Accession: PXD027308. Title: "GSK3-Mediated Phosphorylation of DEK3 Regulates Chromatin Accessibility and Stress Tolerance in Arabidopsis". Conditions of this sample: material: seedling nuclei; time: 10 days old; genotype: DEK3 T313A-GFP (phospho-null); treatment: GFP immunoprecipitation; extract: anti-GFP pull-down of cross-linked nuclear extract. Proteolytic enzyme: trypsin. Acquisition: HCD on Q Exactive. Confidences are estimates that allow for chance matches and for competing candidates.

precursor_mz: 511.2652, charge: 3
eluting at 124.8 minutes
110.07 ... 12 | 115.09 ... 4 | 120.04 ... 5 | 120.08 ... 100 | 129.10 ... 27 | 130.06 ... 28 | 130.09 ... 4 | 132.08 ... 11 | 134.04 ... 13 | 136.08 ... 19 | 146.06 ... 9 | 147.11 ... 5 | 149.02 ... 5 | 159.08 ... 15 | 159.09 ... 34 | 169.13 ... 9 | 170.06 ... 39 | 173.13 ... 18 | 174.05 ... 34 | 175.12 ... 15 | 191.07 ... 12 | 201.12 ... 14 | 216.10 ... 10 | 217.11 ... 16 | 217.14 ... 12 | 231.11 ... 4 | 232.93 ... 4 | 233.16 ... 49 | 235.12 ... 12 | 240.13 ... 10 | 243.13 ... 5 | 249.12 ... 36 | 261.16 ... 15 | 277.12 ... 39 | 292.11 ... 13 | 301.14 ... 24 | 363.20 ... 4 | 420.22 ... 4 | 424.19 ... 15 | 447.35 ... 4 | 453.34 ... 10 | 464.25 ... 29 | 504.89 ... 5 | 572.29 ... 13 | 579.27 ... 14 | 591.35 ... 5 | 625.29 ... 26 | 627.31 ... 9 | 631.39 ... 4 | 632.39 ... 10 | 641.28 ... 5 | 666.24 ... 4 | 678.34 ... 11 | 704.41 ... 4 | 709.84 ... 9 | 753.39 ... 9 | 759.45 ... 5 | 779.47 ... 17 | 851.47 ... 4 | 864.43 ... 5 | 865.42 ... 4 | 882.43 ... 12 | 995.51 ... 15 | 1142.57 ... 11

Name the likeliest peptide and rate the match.
#1 LFEFLEKPHVTGD (confidence 99%)

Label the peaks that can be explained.
mz,ion
134.04,y1
191.07,y2
292.11,y3
625.29,y6
753.39,y7
882.43,y8
995.51,y9
1142.57,y10
709.84,y12 2+
261.16,b2
864.43,y8-H2O
865.42,y8-NH3
627.31,y11-H2O 2+
233.16,a2
424.19,internal FEF
110.07,immonium H
120.08,immonium F

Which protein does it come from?
DEK domain-containing chromatin-associated protein 3 (DEK3, Q9SUA1), residues 448 to 460; number of other genes with the same peptide: 4.

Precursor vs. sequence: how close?
The mass error is +1.3 ppm, as the calculated m/z is 511.2646.